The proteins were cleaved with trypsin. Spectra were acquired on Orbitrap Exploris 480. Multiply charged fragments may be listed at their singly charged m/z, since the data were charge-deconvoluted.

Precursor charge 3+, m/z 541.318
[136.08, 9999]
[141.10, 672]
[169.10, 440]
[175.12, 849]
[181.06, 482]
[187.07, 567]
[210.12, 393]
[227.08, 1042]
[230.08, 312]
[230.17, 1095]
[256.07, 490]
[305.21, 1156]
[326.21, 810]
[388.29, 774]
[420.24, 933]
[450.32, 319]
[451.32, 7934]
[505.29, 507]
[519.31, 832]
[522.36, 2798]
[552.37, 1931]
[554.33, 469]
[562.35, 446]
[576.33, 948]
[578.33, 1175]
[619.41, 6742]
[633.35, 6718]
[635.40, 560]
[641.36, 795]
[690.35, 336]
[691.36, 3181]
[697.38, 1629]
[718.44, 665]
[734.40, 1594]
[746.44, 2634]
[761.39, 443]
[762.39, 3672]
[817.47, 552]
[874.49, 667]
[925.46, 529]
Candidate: [TMTpro]-EAAGLAGEPAK[TMTpro]
Conf.: firm
Mods: a TMTpro tag on the N-terminus and a TMTpro tag on K11
Calculated monoisotopic mass: 1620.9332 Da
Bond coverage: 9 of 10
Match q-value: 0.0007
Neutral mass: 1620.932 Da
Order not shown by the fragments: E1-A2
Ions assigned:
[136.08, 9999] ?
[141.10, 672] PA-CO internal
[169.10, 440] PA internal
[175.12, 849] ?
[181.06, 482] ?
[187.07, 567] GE internal
[210.12, 393] ?
[227.08, 1042] ?
[230.08, 312] ?
[230.17, 1095] ?
[256.07, 490] ?
[305.21, 1156] whole tag
[326.21, 810] ?
[388.29, 774] ?
[420.24, 933] ?
[450.32, 319] ?
[451.32, 7934] y1
[505.29, 507] b2
[519.31, 832] ?
[522.36, 2798] y2
[552.37, 1931] ?
[554.33, 469] ?
[562.35, 446] ?
[576.33, 948] b3
[578.33, 1175] ?
[619.41, 6742] y3
[633.35, 6718] b4
[635.40, 560] ?
[641.36, 795] ?
[690.35, 336] ?
[691.36, 3181] ?
[697.38, 1629] ?
[718.44, 665] a5
[734.40, 1594] ?
[746.44, 2634] b5
[761.39, 443] ?
[762.39, 3672] ?
[817.47, 552] b6
[874.49, 667] b7
[925.46, 529] ?